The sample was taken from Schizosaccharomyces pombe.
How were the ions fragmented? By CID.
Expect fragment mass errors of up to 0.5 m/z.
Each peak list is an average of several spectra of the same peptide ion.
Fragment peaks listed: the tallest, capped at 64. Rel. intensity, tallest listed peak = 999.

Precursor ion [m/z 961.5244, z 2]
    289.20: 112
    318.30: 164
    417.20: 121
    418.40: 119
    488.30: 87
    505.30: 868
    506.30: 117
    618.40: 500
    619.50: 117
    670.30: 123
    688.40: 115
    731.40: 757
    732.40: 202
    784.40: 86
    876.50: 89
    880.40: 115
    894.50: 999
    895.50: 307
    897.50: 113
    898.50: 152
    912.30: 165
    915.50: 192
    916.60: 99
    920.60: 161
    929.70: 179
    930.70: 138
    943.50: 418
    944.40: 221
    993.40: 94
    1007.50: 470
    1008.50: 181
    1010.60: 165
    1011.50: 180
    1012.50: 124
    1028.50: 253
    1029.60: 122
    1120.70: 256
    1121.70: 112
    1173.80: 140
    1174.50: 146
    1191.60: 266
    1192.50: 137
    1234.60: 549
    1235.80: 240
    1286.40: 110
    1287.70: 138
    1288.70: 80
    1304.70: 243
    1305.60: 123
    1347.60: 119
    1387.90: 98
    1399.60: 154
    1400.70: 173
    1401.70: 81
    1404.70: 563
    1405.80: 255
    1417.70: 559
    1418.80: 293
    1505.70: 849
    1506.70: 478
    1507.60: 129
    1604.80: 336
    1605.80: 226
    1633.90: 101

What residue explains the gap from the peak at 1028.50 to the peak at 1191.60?
The residue mass of tyrosine (Y) is 163.06, which matches the gap of 163.10.

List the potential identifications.
M(+15.99)GLVTGLNLLYLLSENR, probability 99%

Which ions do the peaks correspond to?
y2 (289.20), b4 (417.20), y4 (505.30), y4 isotope (506.30), y5 (618.40), y5 isotope (619.50), b7-H2O (670.30), b7 (688.40), y6 (731.40), y6 isotope (732.40), b8-H2O (784.40), y7-H2O (876.50), y7 (894.50), y7 isotope (895.50), b9-H2O (897.50), b9-NH3 (898.50), b9 (915.50), b9 isotope (916.60), y8 (1007.50), y8 isotope (1008.50), b10-H2O (1010.60), b10-NH3 (1011.50), b10-NH3 isotope (1012.50), b10 (1028.50), b10 isotope (1029.60), y9 (1120.70), y9 isotope (1121.70), b11-NH3 (1174.50), b11 (1191.60), b11 isotope (1192.50), y10 (1234.60), b12-NH3 (1287.70), b12-NH3 isotope (1288.70), b12 (1304.70), b12 isotope (1305.60), y11 (1347.60), b13-NH3 (1400.70), b13-NH3 isotope (1401.70), y12 (1404.70), y12 isotope (1405.80), b13 (1417.70), b13 isotope (1418.80), y13 (1505.70), y13 isotope (1506.70), y14 (1604.80), y14 isotope (1605.80), b15 (1633.90)

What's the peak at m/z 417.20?
m/z 417.20, ion b4, the first 4 residues (MGLV), charge 1+.

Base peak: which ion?
m/z 894.50 is y7: the last 7 residues (YLLSENR), charge 1+.

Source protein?
26S proteasome regulatory subunit rpn12 (rpn12, P50524), residues 91 to 107.

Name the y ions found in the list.
y2, y4, y5, y6, y7, y8, y9, y10, y11, y12, y13 and y14.